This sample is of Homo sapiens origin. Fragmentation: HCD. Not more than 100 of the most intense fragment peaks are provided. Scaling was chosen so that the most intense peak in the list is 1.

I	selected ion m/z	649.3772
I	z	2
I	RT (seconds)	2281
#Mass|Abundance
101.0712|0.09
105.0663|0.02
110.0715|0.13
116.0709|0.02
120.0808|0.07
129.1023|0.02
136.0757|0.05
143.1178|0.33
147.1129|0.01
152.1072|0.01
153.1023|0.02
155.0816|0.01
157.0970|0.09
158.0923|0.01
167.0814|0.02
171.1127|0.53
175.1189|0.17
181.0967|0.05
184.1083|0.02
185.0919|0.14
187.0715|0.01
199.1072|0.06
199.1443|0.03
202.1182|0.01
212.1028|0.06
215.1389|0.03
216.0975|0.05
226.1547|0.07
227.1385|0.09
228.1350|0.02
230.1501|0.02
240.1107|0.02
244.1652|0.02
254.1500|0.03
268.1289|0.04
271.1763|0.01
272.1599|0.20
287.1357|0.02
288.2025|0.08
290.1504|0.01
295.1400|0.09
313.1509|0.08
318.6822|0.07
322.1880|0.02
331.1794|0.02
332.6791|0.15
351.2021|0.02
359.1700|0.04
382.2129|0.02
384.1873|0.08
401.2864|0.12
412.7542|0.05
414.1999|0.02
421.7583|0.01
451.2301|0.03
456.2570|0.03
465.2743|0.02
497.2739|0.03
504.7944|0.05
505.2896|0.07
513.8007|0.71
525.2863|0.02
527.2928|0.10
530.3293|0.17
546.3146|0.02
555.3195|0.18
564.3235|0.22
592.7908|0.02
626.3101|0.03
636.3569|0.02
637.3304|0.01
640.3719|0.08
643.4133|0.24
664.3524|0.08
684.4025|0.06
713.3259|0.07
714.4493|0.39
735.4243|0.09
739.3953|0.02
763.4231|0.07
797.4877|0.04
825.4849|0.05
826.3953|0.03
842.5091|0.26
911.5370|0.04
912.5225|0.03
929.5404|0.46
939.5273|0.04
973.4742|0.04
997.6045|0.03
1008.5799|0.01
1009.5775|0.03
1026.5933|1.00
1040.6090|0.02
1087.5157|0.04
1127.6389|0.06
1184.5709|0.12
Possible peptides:
  GLTPSQALEIIR	0.99
Chemical formula: C57H100N16O18; Matched intensity: 76%; Backbone bonds with an ion: 10 of 11; Protein: Guanidino acid hydrolase, mitochondrial (AGMAT, Q9BSE5); Location: 295-306; Organism: Homo sapiens; Order not fixed by the main ion series: G1-L2
Peak identities:
101.0712 → Q immonium
143.1178 → a2+
153.1023 → b2-H2O+
157.0970 → internal PS-CO
158.0923 → y1-NH3+
167.0814 → internal PS-H2O
171.1127 → b2+
175.1189 → y1+
181.0967 → internal TP-H2O
185.0919 → internal PS
199.1072 → internal TP
215.1389 → internal LT
216.0975 → internal SQ
244.1652 → a3+
254.1500 → b3-H2O+
271.1763 → y2-NH3+
272.1599 → b3+
287.1357 → internal SQA
288.2025 → y2+
295.1400 → internal PSQ-H2O
313.1509 → internal PSQ
351.2021 → b4-H2O+
384.1873 → internal PSQA
401.2864 → y3+
412.7542 → y7-H2O++
414.1999 → internal TPSQ
421.7583 → y7++
465.2743 → y8++
497.2739 → internal PSQAL
504.7944 → y9-H2O++
505.2896 → y9-NH3++
513.8007 → y9++
530.3293 → y4+
555.3195 → y10-H2O++
564.3235 → y10++
626.3101 → internal PSQALE
637.3304 → b7-H2O+
640.3719 → precursor-H2O++
643.4133 → y5+
714.4493 → y6+
825.4849 → y7-NH3+
842.5091 → y7+
911.5370 → y8-H2O+
912.5225 → y8-NH3+
929.5404 → y8+
1008.5799 → y9-H2O+
1026.5933 → y9+
1127.6389 → y10+